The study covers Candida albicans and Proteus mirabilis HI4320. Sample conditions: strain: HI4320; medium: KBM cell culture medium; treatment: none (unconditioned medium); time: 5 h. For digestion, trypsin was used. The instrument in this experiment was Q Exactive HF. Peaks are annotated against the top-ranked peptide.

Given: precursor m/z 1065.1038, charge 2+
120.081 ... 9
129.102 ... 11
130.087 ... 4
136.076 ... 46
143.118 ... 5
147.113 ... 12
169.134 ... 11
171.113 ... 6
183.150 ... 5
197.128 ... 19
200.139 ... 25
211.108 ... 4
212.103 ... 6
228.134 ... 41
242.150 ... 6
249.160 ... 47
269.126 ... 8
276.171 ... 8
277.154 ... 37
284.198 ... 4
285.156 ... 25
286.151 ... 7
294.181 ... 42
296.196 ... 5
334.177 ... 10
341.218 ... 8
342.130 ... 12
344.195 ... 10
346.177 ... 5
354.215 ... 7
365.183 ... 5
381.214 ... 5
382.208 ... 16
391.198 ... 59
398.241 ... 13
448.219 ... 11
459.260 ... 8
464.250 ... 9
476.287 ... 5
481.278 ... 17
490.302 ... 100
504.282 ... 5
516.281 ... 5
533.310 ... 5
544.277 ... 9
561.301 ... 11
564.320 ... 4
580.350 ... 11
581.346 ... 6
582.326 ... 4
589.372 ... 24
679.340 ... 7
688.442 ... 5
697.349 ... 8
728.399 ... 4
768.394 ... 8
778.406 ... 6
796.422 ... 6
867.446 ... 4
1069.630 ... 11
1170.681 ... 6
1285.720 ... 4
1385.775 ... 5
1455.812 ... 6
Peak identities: y1 +K = 147.11, y2 +F = 294.18, y4 +PV = 490.30, y5 +V = 589.37, y6 +V = 688.44, y10 = 1069.63, y11 +T = 1170.68, y12 +D = 1285.72, y14 +AV = 1455.81, b2 +YI = 277.15, b3 +N = 391.20, b4 +I = 504.28, b5 +G = 561.30, y1-H2O = 129.10, y1-NH3 = 130.09, y2-H2O = 276.17, b5-NH3 = 544.28, b7-NH3 = 728.40, a2 = 249.16, a4 = 476.29, a5 = 533.31, IG-CO internal = 143.12, VP-CO internal = 169.13, IG internal = 171.11, VP internal = 197.13, IN-CO internal = 200.14, PN internal = 212.10, IN internal = 228.13, GIA internal = 242.15, PNG internal = 269.13, IGI internal = 284.20, NIG internal = 285.16, VVP internal = 296.20, INI internal = 341.22, PVF internal = 344.20, PNGL internal = 382.21, INIG internal = 398.24, PNGLV internal = 481.28, imm F = 120.08, imm Y = 136.08
First choice: YINIGIAVDTPNGLVVPVFK
How sure: 0.99
Modified residues: none
Elemental formula: C101H161N23O27
Backbone bonds with an ion: 13 of 19
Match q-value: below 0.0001
Organism: Proteus mirabilis